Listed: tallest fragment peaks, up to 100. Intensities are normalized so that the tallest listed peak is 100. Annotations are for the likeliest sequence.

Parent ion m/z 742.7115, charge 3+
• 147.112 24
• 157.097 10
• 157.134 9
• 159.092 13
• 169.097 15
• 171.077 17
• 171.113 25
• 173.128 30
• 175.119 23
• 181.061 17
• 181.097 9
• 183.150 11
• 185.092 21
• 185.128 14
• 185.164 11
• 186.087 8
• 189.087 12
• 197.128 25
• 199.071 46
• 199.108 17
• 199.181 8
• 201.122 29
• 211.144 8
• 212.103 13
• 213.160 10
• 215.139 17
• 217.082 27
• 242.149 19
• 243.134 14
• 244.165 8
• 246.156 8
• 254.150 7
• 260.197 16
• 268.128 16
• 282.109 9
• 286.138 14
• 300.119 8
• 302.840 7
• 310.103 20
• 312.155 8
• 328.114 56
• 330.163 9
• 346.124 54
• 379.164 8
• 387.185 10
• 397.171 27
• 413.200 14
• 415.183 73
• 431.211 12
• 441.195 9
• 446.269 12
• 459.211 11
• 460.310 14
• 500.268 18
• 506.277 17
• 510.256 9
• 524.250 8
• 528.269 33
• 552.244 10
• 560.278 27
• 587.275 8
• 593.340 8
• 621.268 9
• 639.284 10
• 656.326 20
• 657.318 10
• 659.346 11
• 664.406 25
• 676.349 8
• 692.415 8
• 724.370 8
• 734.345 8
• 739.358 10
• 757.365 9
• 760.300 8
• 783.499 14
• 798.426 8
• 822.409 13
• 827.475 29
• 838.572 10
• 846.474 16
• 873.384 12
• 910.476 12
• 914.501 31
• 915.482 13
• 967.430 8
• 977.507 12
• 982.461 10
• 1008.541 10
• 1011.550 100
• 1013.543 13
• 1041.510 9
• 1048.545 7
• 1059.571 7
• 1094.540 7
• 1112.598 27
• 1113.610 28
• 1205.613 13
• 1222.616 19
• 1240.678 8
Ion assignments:
  147.112 y1 +K
  260.197 y2 +L
  460.310 y4 +SL
  664.406 y6 +GF
  827.475 y7 +Y
  914.501 y8 +S
  1011.550 y9 +P
  506.277 y9^2+
  1112.598 y10 +T
  1240.678 y11 +Q
  217.082 b2 +ES
  346.124 b3 +E
  459.211 b4 +I
  657.318 b6 +PT
  873.384 b8 +SE
  199.071 b2-H2O
  328.114 b3-H2O
  441.195 b4-H2O
  189.087 a2
  431.211 a4
  268.128 PTS-H2O internal
  286.138 PTS internal
  312.155 SEI-H2O internal
  330.163 SEI internal
  415.183 PTSE internal
  528.269 PTSEI internal
  552.244 PSYGF internal
  656.326 PTSEIQ internal
  1113.610 y10 13C
What it could be:
1) ESEIPTSEIQTPSYGFSLLK (prob. 0.99)
Mods: none; Formula: C100H156N22O35; Calculated mass: 2225.1103 Da; Matched intensity: 46%; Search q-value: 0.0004; Protein's organism: Homo sapiens; Observed mass: 2225.113 Da; Order not fixed by the main ion series: E1-S2, P5-T6, S7-E8, G15-F16, S17-L18

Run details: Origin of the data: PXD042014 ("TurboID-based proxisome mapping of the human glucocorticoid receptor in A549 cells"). The analysed material came from Homo sapiens. Sample details: strain: A549; material: cells; extract: streptavidin pull-down of biotinylated proteins. Proteins were cut into peptides with trypsin. How were the spectra acquired? On Q Exactive HF, using HCD.